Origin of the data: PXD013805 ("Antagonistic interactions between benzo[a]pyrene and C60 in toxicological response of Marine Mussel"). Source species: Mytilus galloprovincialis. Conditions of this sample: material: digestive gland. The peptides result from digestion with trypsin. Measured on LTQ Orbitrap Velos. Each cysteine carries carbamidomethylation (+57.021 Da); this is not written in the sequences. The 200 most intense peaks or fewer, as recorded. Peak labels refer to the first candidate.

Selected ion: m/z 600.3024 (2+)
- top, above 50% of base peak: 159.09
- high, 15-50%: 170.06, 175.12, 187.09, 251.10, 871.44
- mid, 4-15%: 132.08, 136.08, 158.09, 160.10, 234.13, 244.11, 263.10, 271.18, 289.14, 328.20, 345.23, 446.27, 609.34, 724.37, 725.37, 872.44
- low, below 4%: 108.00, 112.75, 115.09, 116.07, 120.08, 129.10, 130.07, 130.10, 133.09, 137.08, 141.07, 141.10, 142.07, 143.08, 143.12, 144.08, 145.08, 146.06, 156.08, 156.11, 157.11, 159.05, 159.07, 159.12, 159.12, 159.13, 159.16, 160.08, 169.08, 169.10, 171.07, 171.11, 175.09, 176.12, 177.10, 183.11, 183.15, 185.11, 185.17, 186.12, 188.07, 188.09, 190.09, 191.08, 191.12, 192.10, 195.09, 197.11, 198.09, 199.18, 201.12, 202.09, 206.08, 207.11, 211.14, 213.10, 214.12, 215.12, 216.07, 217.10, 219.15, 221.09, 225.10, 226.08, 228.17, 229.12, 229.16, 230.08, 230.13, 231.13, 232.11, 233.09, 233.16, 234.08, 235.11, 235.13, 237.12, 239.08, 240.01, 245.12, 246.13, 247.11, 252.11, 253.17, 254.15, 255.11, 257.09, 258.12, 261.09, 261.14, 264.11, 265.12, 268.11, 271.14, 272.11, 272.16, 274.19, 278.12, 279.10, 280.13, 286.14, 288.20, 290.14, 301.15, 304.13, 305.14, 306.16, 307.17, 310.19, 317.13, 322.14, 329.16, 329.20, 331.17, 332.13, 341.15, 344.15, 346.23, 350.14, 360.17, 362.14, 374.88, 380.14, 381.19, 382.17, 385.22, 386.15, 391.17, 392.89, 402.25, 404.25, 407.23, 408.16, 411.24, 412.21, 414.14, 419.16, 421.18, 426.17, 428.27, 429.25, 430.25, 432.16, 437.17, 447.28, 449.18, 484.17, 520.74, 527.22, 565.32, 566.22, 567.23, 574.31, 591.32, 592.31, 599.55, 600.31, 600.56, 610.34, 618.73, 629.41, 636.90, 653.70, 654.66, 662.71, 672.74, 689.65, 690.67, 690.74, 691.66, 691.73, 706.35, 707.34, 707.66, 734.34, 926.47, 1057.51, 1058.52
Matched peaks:
175.12 y1
288.20 y2
345.23 y3
446.27 y4
609.34 y5
724.37 y6
871.44 y7
1057.51 y8
143.08 b2
329.16 b3
157.11 y1-H2O
158.09 y1-NH3
271.18 y2-NH3
328.20 y3-NH3
428.27 y4-H2O
429.25 y4-NH3
592.31 y5-NH3
706.35 y6-H2O
707.34 y6-NH3
115.09 a2
143.12 int(GL-CO)
171.11 int(GL)
230.13 int(AW-CO)
235.11 int(FD-CO)
237.12 int(YT-CO)
247.11 int(YT-H2O)
251.10 int(DY-CO)
254.15 int(TGL-H2O)
258.12 int(AW)
263.10 int(FD)
265.12 int(YT)
272.16 int(TGL)
279.10 int(DY)
304.13 int(YTG-H2O)
322.14 int(YTG)
426.17 int(FDY)
437.17 int(DYTG)
527.22 int(FDYT)
120.08 imm F
136.08 imm Y
159.09 imm W
137.08 imm Y iso1
176.12 y1 iso1
231.13 int(AW-CO) iso1
252.11 int(DY-CO) iso1
264.11 int(FD) iso1
305.14 int(YTG-H2O) iso1
346.23 y3 iso1
430.25 y4-NH3 iso1
447.28 y4 iso1
610.34 y5 iso1
725.37 y6 iso1
872.44 y7 iso1
1058.52 y8 iso1
Match: AAWFDYTGLR
Assignment confidence: very strong
Formula: C57H78N14O15; Error: +10.9 ppm; Explained intensity: 63%; Cleavages seen: 8 of 9; Protein match: Sulfatase N-terminal domain-containing protein (MGAL_10B043529, A0A8B6BUH5); Position in protein: 246-255